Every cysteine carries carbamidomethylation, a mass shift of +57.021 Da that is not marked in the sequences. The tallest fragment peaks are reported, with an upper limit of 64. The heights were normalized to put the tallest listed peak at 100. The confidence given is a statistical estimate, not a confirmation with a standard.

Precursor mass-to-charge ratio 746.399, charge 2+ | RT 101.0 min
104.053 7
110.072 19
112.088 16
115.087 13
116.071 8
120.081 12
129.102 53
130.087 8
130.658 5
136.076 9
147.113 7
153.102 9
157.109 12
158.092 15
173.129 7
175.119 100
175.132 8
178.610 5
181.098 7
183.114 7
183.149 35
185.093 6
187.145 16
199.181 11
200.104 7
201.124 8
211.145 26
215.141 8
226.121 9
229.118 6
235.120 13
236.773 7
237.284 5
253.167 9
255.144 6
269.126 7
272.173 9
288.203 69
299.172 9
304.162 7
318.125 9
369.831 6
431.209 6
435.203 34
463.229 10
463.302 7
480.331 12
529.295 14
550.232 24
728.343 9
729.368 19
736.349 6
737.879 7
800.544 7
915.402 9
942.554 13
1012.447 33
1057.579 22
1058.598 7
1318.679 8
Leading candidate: PLLRPHLDDMER
Assignment confidence: near certain
PTMs: none | Chemical formula: C64H106N20O19S | Calculated monoisotopic mass: 1490.7664 Da | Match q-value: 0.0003 | Protein: Dynein gamma chain, flagellar outer arm (ODA2, Q39575) | Taxon: Chlamydomonas reinhardtii
Peak assignments:
175.119: y1
183.149: a2
435.203: y3
1012.447: y8
211.145: b2
550.232: y4
1057.579: b9
110.072: H immonium
112.088: R-17 immonium
158.092: y1-17
529.295: b9^2+
235.120: internal-PH
942.554: b8
157.109: y1-18
480.331: b4
463.229: internal-PHLD
915.402: y7
201.124: internal-LD-28
304.162: y2
463.302: b4-17
737.879: precursor-17^2+
104.053: M immonium
229.118: internal-LD

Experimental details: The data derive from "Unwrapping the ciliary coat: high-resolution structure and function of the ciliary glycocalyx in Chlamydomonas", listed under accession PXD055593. The origin of the sample is Chlamydomonas reinhardtii. The sample: strain: M32; genotype: wild type; material: isolated cilia. The digestion used trypsin. These are HCD spectra acquired on Q Exactive HF.